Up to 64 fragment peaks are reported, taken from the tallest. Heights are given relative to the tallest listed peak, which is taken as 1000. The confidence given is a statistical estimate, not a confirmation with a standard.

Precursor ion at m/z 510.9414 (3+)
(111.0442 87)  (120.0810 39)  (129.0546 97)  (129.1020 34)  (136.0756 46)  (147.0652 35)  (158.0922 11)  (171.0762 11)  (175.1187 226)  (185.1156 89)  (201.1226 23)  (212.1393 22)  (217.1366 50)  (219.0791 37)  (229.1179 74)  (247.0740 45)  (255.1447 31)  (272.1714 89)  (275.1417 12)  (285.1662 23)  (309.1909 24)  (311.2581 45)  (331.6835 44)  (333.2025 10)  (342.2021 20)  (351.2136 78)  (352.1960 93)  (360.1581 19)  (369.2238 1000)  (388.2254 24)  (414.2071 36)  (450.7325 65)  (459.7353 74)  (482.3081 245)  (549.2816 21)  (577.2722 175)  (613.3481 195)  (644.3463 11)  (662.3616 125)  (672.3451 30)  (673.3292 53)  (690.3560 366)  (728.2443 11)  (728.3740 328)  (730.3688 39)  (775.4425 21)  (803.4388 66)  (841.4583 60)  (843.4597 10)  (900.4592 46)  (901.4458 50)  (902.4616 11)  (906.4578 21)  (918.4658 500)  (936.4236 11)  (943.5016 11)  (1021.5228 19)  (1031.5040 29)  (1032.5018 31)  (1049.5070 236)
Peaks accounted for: 175.1187 [y1], 272.1714 [y2], 369.2238 [y3], 185.1156 [y3++], 482.3081 [y4], 613.3481 [y5], 728.3740 [y6], 841.4583 [y7], 285.1662 [b2], 414.2071 [b3], 577.2722 [b4], 690.3560 [b5], 803.4388 [b6], 918.4658 [b7], 459.7353 [b7++], 1049.5070 [b8], 158.0922 [y1-NH3], 255.1447 [y2-NH3], 351.2136 [y3-H2O], 352.1960 [y3-NH3], 672.3451 [b5-H2O], 673.3292 [b5-NH3], 900.4592 [b7-H2O], 901.4458 [b7-NH3], 450.7325 [b7-H2O++], 1031.5040 [b8-H2O], 662.3616 [a5], 775.4425 [a6], 201.1226 [internal-LD-CO], 219.0791 [internal-DM-CO], 229.1179 [internal-LD], 247.0740 [internal-DM], 342.2021 [internal-LLD], 360.1581 [internal-LDM], 136.0756 [Y immonium], 1032.5018 [b8-H2O isotope]
Suggested sequence: QREYLLDMIPPR
Assignment confidence: secure
Modifications: none; Formula: C68H111N19O19S; Mass error: -0.0 ppm; Explained intensity: 87%; Cleavages seen: 10 of 11; Order not shown by the fragments: Q1-R2

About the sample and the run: The material is from Homo sapiens. Proteolytic enzyme: trypsin. Fragmentation by HCD.